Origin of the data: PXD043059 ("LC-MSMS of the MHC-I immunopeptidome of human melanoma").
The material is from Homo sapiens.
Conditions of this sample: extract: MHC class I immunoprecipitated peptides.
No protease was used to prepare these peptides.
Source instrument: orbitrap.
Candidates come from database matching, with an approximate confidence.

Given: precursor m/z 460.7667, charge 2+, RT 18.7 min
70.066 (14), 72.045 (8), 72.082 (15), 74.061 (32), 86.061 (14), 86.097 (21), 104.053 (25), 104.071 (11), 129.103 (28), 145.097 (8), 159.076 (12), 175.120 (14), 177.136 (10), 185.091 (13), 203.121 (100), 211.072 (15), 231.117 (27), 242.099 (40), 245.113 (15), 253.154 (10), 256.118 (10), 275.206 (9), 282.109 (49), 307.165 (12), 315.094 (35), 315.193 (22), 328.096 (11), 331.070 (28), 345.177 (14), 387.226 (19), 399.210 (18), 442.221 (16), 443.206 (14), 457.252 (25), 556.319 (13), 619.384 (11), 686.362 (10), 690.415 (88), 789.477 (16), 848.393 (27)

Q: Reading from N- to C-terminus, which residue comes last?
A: That is lysine (K).

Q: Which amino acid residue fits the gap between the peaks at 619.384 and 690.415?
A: Subtraction gives 71.031, which matches the residue mass of alanine (A) (71.037).

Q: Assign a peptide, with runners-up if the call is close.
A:
- MVATSGVKK: 0.98

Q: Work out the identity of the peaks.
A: 72.08 [imm V], 74.06 [imm T], 104.05 [imm M], 129.10 [y(1)-18], 203.12 [a(2)], 231.12 [b(2)], 275.21 [y(2)], 345.18 [int. TSGV], 619.38 [y(6)], 690.42 [y(7)], 789.48 [y(8)]

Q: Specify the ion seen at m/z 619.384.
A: That's y(6) at m/z 619.384, in other words the last 6 residues (TSGVKK), charge 1+.

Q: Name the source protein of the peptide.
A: Origin recognition complex subunit 6 (ORC6, Q9Y5N6), residues 161 to 169.

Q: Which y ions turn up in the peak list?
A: y2, y6, y7 and y8.

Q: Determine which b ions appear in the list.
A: b2.